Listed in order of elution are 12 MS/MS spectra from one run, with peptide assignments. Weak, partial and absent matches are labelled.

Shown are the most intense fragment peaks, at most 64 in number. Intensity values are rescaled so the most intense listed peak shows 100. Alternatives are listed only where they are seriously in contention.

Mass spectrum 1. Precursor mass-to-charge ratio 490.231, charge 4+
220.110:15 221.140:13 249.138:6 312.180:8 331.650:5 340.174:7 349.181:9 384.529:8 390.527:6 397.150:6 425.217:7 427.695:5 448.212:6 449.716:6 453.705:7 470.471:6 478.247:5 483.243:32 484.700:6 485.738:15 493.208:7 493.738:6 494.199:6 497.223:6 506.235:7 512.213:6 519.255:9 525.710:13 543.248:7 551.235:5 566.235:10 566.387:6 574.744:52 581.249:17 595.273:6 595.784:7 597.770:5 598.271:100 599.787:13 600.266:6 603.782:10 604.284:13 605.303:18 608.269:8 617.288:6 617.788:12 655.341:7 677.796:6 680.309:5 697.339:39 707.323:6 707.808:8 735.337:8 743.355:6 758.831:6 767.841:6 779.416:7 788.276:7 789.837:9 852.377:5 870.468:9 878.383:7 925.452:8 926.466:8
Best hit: VHLENMGS[Formyl]HDIVDGNHR (40%); [Formyl]-VHLENMGSHDIVDGNHR (30%); another sequence or form (30%)
Too few site-determining ions to place the modification firmly.
Peak identities (best match): 312.180 y2, 340.174 y6-18(2+), 483.243 y4, 566.235 b10-17(2+), 574.744 b10(2+), 581.249 y5-17, 595.273 b16(3+), 598.271 y5, 617.788 y11(2+), 680.309 y6-17, 697.339 y6, 707.323 b6-17, 852.377 y15-18(2+), 878.383 b8-18, 925.452 y8

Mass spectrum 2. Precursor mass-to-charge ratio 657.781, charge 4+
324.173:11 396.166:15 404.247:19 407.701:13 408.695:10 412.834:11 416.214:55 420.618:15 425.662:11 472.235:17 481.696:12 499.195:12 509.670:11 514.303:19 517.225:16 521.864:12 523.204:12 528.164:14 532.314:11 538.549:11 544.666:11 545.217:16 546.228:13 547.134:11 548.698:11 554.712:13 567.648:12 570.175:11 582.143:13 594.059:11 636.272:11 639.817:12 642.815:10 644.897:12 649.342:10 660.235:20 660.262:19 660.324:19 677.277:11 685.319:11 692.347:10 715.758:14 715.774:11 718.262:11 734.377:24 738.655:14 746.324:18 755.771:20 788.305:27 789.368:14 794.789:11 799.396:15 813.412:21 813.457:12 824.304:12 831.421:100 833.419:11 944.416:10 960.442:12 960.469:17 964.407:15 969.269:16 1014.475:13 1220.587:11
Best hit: MEFHDQQELTPSTAEPSDQKEK plus an iron(III) ion in place of three protons (+52.911 Da), site not determined (40%); another sequence or form (60%)
Peak identities: 324.173 y5(2+), 404.247 y3, 407.701 y7-17(2+), 416.214 y7(2+), 514.303 y4-18, 517.225 a4, 532.314 y4, 545.217 b4, 660.235 b5, 685.319 int(PSDQKE), 734.377 y6, 788.305 b6, 813.412 y7-18, 831.421 y7, 960.469 y8, 1014.475 y9-17

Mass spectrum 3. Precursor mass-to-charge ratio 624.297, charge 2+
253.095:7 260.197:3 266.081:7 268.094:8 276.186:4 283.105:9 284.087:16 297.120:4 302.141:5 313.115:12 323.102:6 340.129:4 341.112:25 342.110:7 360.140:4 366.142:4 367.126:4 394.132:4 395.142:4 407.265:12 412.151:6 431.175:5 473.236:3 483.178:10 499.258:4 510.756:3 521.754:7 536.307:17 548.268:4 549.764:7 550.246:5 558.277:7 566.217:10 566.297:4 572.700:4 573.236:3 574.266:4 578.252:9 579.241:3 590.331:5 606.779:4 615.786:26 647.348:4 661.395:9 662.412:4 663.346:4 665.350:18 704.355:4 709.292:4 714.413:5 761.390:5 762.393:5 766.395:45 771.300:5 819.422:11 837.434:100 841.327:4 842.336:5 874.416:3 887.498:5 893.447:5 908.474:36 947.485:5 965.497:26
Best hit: D[Dehydrated]NAGAATEEFIK (85%); another sequence or form (15%)
Modifications: dehydration on D1
From protein: Fructose-bisphosphate aldolase C (ALDOC, P09972)
Peak identities: 260.197 y2, 266.081 b3-17, 283.105 b3, 323.102 b4-17, 340.129 b4, 360.140 int(TEE), 394.132 b5-17, 407.265 y3, 431.175 int(ATEE), 536.307 y4, 566.217 b7-17, 615.786 parent-17(2+), 665.350 y5, 766.395 y6, 819.422 y7-18, 837.434 y7, 841.327 b9, 908.474 y8, 947.485 y9-18, 965.497 y9

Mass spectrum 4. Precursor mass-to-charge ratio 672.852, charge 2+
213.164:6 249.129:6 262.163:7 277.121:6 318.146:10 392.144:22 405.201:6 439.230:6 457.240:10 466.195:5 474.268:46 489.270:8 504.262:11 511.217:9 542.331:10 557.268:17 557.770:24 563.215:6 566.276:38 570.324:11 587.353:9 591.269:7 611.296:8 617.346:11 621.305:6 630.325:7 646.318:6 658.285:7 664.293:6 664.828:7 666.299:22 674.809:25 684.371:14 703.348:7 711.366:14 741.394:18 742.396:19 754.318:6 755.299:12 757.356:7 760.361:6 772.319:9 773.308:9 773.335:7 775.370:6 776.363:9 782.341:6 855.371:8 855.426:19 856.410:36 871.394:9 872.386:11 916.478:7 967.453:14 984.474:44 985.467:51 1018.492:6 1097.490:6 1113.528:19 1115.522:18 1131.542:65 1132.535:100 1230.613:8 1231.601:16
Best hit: IVFEDGN[Ammonia-loss]INVNK (45%); IVFEDGNINVN[Ammonia-loss]K (15%); IVFEDGNIN[Ammonia-loss]VNK (15%); another sequence or form (25%)
Too few site-determining ions to place the modification firmly.
Peak identities (best match): 392.144 int(FED), 457.240 y4-17, 474.268 y4, 489.270 b4, 557.770 y10-18(2+), 570.324 y5-17, 587.353 y5, 684.371 y6, 741.394 y7, 856.410 y8, 967.453 b9-18, 985.467 b9, 1132.535 y10, 1231.601 y11

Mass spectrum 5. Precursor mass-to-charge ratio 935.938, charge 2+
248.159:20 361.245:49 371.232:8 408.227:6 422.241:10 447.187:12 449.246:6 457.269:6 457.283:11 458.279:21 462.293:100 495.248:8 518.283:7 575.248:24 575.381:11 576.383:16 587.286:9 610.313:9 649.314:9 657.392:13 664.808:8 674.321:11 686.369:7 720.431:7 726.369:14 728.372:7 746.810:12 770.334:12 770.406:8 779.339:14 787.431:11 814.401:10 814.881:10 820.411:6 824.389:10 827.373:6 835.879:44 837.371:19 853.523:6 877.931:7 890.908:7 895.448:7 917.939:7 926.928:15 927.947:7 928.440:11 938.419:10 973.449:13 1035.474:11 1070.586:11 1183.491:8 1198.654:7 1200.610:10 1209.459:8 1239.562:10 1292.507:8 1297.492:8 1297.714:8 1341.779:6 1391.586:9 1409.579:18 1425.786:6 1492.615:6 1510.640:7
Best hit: TVIGC[Propionamide]SGFHGDC[Trioxidation]LTLTK (90%)
Modifications: propionamide on C5 and trioxidation on C12
From protein: Proteasome subunit beta type-1 (PSMB1, P20618)
Peak identities: 248.159 y2, 361.245 y3, 371.232 b4, 462.293 y4, 575.381 y5, 726.369 y6, 746.810 b14-18(2+), 770.334 y14-18(2+), 779.339 y14(2+), 827.373 y15-17(2+), 835.879 y15(2+), 926.928 parent-18(2+), 973.449 b9, 1035.474 y9, 1239.562 y11, 1391.586 b13-18, 1409.579 b13, 1492.615 b14-18, 1510.640 b14

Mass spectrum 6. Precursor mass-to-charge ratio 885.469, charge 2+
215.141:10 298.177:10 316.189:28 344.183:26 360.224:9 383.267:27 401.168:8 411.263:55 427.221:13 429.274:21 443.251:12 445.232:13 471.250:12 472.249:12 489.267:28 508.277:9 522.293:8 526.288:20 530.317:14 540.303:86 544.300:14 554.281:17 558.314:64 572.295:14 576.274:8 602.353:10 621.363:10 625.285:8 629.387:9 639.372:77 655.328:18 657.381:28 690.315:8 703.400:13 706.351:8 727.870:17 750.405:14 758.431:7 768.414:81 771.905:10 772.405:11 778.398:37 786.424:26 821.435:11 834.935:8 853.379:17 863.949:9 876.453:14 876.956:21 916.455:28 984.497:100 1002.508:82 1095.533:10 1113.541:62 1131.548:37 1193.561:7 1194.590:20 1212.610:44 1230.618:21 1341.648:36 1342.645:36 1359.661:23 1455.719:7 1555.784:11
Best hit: TITLEVE[Dehydrated]PSDTIENVK (45%); TITLEVEPS[Dehydrated]DTIENVK (20%); TITLEVEPSD[Dehydrated]TIENVK (20%); another sequence or form (15%)
Too few site-determining ions to place the modification firmly.
Peak identities (best match): 215.141 b2, 298.177 b3-18, 316.189 b3, 344.183 int(TLE), 360.224 y3, 401.168 int(PSDT), 411.263 b4-18, 429.274 b4, 443.251 int(TLEV), 471.250 y4-18, 489.267 y4, 530.317 a5, 540.303 b5-18, 558.314 b5, 602.353 y5, 629.387 a6, 639.372 b6-18, 657.381 b6, 703.400 y6, 727.870 y13(2+), 750.405 b7-18, 768.414 b7, 778.398 y14(2+), 834.935 y15(2+), 876.453 parent-18(2+), 876.956 parent-17(2+), 984.497 y9-18, 1002.508 y9, 1095.533 y10-18, 1113.541 y10, 1194.590 y11-18, 1212.610 y11, 1341.648 y12, 1342.645 y12+i, 1555.784 y14

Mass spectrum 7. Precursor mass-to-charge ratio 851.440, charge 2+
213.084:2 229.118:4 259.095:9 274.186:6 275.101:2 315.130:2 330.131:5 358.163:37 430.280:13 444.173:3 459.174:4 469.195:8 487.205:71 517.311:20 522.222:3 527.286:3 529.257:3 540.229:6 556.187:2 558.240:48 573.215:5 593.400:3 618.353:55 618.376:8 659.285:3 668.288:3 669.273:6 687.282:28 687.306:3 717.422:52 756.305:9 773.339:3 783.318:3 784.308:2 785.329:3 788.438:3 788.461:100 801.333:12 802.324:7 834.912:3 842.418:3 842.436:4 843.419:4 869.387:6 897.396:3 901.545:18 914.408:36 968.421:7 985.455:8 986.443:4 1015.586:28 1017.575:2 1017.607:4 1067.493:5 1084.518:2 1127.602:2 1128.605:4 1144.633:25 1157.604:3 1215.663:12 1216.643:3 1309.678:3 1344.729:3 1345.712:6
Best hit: [Formyl]-TVEEAENIAVTSGVVR (90%)
Modifications: formylation on the N-terminus
From protein: Gamma-synuclein (SNCG, O76070)
Peak identities: 229.118 b2, 259.095 int(EE), 274.186 y2, 315.130 int(AEN), 330.131 int(EEA), 358.163 b3, 430.280 y4, 444.173 int(EAEN), 459.174 int(EEAE), 469.195 b4-18, 487.205 b4, 517.311 y5, 540.229 b5-18, 558.240 b5, 618.353 y6, 659.285 a6, 669.273 b6-18, 687.282 b6, 717.422 y7, 783.318 b7-18, 784.308 b7-17, 788.461 y8, 801.333 b7, 842.436 parent-18(2+), 897.396 b8-17, 901.545 y9, 914.408 b8, 968.421 b9-17, 985.455 b9, 1015.586 y10, 1067.493 b10-17, 1084.518 b10, 1127.602 y11-17, 1144.633 y11, 1215.663 y12, 1344.729 y13

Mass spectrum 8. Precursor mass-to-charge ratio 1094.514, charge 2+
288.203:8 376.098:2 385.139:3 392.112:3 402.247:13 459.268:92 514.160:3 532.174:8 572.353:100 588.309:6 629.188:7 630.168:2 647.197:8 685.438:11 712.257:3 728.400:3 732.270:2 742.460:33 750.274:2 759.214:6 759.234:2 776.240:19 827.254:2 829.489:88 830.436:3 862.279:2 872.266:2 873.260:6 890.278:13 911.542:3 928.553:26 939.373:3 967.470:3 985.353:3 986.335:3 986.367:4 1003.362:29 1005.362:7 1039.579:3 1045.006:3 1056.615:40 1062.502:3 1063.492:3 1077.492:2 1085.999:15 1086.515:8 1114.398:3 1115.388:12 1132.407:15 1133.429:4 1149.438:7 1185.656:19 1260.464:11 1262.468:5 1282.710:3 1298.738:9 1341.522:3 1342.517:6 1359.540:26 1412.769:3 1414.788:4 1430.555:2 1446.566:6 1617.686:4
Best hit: [Formyl]-ENEMDENLEQVSGIIGNLR (60%); another sequence or form (40%)
Peak identities: 288.203 y2, 402.247 y3, 459.268 y4, 514.160 b4-18, 532.174 b4, 572.353 y5, 629.188 b5-18, 630.168 b5-17, 647.197 b5, 685.438 y6, 742.460 y7, 759.214 b6-17, 776.240 b6, 829.489 y8, 872.266 b7-18, 873.260 b7-17, 890.278 b7, 911.542 y9-17, 928.553 y9, 985.353 b8-18, 986.335 b8-17, 1003.362 b8, 1039.579 y10-17, 1056.615 y10, 1085.999 parent-17(2+), 1114.398 b9-18, 1115.388 b9-17, 1132.407 b9, 1185.656 y11, 1260.464 b10, 1298.738 y12, 1341.522 b11-18, 1342.517 b11-17, 1359.540 b11, 1412.769 y13, 1446.566 b12

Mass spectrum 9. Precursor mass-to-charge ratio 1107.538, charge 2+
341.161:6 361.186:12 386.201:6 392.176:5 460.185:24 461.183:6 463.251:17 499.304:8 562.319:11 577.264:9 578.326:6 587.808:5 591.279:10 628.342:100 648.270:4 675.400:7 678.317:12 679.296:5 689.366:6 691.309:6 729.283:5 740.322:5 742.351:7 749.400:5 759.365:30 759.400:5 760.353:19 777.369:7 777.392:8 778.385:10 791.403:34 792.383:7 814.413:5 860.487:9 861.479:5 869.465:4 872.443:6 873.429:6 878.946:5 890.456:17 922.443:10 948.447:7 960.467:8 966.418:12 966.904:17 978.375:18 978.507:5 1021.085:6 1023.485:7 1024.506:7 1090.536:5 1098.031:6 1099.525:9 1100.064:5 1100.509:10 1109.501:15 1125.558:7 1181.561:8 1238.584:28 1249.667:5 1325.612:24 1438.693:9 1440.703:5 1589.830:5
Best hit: NDTFLGSTEC[Propionamide]TLGQ[Deamidated]IVSQTK (40%); NDTFLGSTEC[Propionamide]TLGQIVSQTK as its M+1 isotope (35%); another sequence or form (25%)
The extra dalton could be deamidation or an isotope peak.
Peak identities (best match): 460.185 b4-18, 463.251 y4, 562.319 y5, 591.279 b5, 675.400 y6, 861.479 y8, 1249.667 y11

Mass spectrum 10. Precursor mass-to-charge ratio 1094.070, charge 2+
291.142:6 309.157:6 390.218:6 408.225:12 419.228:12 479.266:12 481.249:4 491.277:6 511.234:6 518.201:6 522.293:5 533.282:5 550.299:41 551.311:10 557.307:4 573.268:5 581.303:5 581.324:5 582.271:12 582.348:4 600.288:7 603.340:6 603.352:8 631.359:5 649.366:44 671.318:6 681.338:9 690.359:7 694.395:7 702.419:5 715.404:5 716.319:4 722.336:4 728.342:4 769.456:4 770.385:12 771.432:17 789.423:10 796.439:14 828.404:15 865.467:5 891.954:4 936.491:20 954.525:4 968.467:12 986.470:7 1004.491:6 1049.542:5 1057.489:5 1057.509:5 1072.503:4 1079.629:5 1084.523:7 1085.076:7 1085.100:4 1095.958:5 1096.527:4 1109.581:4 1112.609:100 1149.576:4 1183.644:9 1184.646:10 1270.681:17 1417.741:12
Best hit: [Formyl]-INC[Propionamide]VAAVFSAPPFPAAIGSQK (30%); another sequence or form (70%)
Peak identities: 419.228 y4, 511.234 b4-18, 582.271 b5-18, 600.288 b5, 603.352 y6, 671.318 b6, 770.385 b7, 771.432 y8, 986.470 b9-18, 1004.491 b9, 1057.509 b10-18, 1085.076 parent-18(2+), 1112.609 y11, 1183.644 y12, 1184.646 y12+i, 1270.681 y13, 1417.741 y14

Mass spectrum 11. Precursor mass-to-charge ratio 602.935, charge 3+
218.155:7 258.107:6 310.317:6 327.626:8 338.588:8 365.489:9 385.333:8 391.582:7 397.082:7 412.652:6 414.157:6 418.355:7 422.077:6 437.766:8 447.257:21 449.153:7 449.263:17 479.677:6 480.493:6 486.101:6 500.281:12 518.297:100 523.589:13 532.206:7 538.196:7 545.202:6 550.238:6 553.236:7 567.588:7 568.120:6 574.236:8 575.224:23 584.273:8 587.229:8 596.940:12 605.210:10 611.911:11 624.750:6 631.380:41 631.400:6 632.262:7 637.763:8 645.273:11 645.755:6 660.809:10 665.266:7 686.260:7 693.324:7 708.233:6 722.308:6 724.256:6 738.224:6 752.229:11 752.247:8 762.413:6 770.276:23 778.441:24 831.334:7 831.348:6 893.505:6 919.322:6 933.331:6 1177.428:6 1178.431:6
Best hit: DINQEVYNFLATAGAK with an iron(III) ion in place of three protons (+52.911 Da); the site is not settled (40%); another sequence or form (60%)
Peak identities: 447.257 y5, 500.281 y6-18, 518.297 y6, 596.940 parent-18(3+), 631.380 y7, 752.247 b6, 778.441 y8

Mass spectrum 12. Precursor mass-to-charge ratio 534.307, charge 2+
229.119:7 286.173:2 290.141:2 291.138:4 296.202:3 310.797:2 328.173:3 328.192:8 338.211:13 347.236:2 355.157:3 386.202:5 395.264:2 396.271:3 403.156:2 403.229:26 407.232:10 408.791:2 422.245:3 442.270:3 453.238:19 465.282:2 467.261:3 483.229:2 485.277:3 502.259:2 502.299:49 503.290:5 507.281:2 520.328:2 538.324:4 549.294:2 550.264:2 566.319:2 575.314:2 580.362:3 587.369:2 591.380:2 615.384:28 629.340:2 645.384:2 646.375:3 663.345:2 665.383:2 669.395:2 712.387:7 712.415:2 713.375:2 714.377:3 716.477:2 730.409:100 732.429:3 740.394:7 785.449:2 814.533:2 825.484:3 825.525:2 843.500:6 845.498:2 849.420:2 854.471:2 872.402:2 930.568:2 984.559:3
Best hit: [Glu->pyro-Glu]-EIIDLVLDR (75%); another sequence or form (25%)
Peak identities: 229.119 int(ID), 290.141 y2, 338.211 b3, 386.202 y3-17, 403.229 y3, 422.245 y7(2+), 453.238 b4, 485.277 y4-17, 502.299 y4, 538.324 a5, 566.319 b5, 615.384 y5, 665.383 b6, 712.387 y6-18, 713.375 y6-17, 730.409 y6, 825.484 y7-18, 843.500 y7

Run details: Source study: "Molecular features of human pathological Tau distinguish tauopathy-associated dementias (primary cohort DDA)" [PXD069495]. The material is from Homo sapiens. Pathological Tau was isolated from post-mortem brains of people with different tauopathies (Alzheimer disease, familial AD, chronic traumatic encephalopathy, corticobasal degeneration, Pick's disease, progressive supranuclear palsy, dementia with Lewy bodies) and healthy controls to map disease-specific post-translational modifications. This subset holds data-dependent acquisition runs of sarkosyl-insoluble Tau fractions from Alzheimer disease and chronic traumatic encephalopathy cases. Experimental condition: material: cerebral cortex; clinical group: chronic traumatic encephalopathy; extract: sarkosyl-insoluble fraction. The enzyme used for digestion was trypsin. Run on timsTOF Pro.